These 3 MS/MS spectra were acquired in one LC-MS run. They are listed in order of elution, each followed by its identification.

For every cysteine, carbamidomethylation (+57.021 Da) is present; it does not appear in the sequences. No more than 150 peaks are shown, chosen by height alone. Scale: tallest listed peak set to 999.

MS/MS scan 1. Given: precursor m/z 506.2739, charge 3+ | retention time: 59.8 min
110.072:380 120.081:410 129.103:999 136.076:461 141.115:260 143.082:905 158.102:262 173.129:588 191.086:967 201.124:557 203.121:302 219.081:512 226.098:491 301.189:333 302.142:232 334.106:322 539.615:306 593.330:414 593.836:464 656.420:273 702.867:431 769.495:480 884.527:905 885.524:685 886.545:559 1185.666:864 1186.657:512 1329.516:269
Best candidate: ISMSDVDLNLKGPK
Confidence in the match: probable
Alternatives: nothing close
Error: +2.1 ppm; Neutral mass: 1515.800 Da
Fragment ions: 301.189 is y3, 656.420 is y6, 769.495 is y7, 884.527 is y8, 1185.666 is y11, 593.330 is y11(2+), 201.124 is b2, 129.103 is y1-18, 173.129 is a2, 334.106 is MSD internal, 593.836 is y11(2+)+i, 885.524 is y8+i

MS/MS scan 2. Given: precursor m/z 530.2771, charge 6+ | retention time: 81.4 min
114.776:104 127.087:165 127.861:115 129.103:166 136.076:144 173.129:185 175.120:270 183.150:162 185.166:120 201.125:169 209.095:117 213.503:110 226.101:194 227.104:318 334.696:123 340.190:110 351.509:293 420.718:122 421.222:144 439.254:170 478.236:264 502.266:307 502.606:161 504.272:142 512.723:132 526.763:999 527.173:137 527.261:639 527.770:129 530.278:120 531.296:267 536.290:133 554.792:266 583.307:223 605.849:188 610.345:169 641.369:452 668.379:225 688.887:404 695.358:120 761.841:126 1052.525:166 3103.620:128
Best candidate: YASICQQNGIVPIVEPEILPDGDHDLKR
Confidence in the match: probable
Alternatives: nothing close
Error: +6.8 ppm; Neutral mass: 3175.619 Da
Fragment ions: 175.120 is y1, 668.379 is y5, 334.696 is y5(2+), 420.718 is y7(2+), 478.236 is y8(2+), 1052.525 is y9, 526.763 is y9(2+), 351.509 is y9(3+), 583.307 is y10(2+), 502.266 is y13(3+), 695.358 is y12-18(2+), 530.278 is precursor(6+), 173.129 is SI-28 internal, 201.125 is SI internal, 209.095 is EP-18 internal, 227.104 is EP internal, 340.190 is PEI internal, 439.254 is PIVE internal, 136.076 is imm. Y, 527.261 is y9(2+)+i

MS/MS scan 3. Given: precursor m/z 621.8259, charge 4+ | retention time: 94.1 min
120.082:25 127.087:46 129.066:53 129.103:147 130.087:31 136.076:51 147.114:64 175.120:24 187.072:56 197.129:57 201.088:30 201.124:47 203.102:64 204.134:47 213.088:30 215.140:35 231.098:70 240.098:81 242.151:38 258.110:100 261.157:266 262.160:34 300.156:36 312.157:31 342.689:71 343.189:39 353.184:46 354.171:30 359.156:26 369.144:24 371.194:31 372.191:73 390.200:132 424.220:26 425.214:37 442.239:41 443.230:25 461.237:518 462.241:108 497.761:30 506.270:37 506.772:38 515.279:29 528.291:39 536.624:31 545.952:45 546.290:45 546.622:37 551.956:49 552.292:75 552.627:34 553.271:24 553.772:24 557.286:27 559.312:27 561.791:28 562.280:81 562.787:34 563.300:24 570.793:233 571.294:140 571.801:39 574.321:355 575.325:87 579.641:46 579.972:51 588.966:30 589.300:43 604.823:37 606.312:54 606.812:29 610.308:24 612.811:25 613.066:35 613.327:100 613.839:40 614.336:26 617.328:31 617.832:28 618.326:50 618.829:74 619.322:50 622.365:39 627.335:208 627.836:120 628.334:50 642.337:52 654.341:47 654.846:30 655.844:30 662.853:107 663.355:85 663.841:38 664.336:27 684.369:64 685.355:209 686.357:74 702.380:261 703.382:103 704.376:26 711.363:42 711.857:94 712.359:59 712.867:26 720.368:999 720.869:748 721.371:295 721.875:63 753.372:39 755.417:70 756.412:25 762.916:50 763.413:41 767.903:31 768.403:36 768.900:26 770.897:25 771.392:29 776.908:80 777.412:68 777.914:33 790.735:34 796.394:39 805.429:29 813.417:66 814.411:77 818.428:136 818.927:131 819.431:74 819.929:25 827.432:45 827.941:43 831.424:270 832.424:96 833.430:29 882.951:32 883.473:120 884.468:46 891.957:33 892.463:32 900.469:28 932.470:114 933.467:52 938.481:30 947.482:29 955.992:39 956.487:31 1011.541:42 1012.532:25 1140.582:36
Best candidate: RENKNLQQEIADLTEQIAEGGK
Confidence in the match: secure
Alternatives: nothing close
Error: +5.2 ppm; Neutral mass: 2483.274 Da
Fragment ions: 147.114 is y1, 204.134 is y2, 261.157 is y3, 390.200 is y4, 461.237 is y5, 574.321 is y6, 702.380 is y7, 831.424 is y8, 932.470 is y9, 528.291 is b4, 642.337 is b5, 755.417 is b6, 883.473 is b7, 442.239 is b7(2+), 1011.541 is b8, 506.270 is b8(2+), 1140.582 is b9, 570.793 is b9(2+), 627.335 is b10(2+), 662.853 is b11(2+), 720.368 is b12(2+), 776.908 is b13(2+), 827.432 is b14(2+), 551.956 is b14(3+), 891.957 is b15(2+), 955.992 is b16(2+), 129.103 is y1-18, 130.087 is y1-17, 372.191 is y4-18, 443.230 is y5-18, 684.369 is y7-18, 685.355 is y7-17, 342.689 is y7-18(2+), 813.417 is y8-18, 497.761 is b8-17(2+), 561.791 is b9-18(2+), 562.280 is b9-17(2+), 618.326 is b10-18(2+), 618.829 is b10-17(2+), 654.341 is b11-17(2+), 711.363 is b12-18(2+), 711.857 is b12-17(2+), 767.903 is b13-18(2+), 768.403 is b13-17(2+), 818.428 is b14-18(2+), 882.951 is b15-18(2+), 947.482 is b16-17(2+), 614.336 is a5, 617.328 is precursor-18(4+), 187.072 is AD internal, 197.129 is LT-18 internal, 201.088 is AE internal, 203.102 is TE-28 internal, 213.088 is TE-18 internal, 215.140 is LT internal, 231.098 is TE internal, 240.098 is QE-18 internal, 242.151 is LQ internal, 258.110 is QE internal, 300.156 is IAD internal, 353.184 is QEI-18 internal, 359.156 is TEQ internal, 371.194 is QEI internal, 262.160 is y3+i, 343.189 is y7-18(2+)+i, 462.241 is y5+i, 506.772 is b8(2+)+i, 552.292 is b14(3+)+i, 552.627 is b14(3+)+2i, 562.787 is b9-17(2+)+i, 571.294 is b9(2+)+i, 575.325 is y6+i, 627.836 is b10(2+)+i, 628.334 is b10(2+)+2i, 654.846 is b11-17(2+)+i, 663.355 is b11(2+)+i, 686.357 is y7-17+i, 703.382 is y7+i, 712.359 is b12-17(2+)+i, 720.869 is b12(2+)+i, 721.371 is b12(2+)+2i, 721.875 is b12(2+)+3i, 768.900 is b13-17(2+)+i, 777.412 is b13(2+)+i, 777.914 is b13(2+)+2i, 818.927 is b14-18(2+)+i, 819.431 is b14-18(2+)+2i, 819.929 is b14-18(2+)+3i, 832.424 is y8+i, 833.430 is y8+2i, 892.463 is b15(2+)+i, 933.467 is y9+i, 956.487 is b16(2+)+i

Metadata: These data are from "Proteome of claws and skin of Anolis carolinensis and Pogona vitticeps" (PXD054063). The study's record names Anolis carolinensis and Pogona vitticeps. Sample conditions: material: back skin. Digestion: trypsin. Instrument = Orbitrap Exploris 480; fragmentation = HCD.